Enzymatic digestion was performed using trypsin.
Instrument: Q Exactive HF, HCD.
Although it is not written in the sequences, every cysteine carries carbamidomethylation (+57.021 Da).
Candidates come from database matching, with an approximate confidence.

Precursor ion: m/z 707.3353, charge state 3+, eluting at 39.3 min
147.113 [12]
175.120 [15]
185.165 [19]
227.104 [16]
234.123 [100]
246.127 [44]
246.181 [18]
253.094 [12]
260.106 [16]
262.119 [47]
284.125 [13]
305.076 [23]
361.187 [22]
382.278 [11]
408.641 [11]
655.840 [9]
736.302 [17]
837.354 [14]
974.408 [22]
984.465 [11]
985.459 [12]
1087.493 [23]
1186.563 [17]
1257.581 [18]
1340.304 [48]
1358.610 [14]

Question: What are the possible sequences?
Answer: NFVCLQTAVLHTTCNGER (0.90)

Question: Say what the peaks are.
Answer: y1 175.12; y6 736.30; y7 837.35; y8 974.41; y9 1087.49; y10 1186.56; b2 262.12; b3 361.19; a2 234.12; VC internal 260.11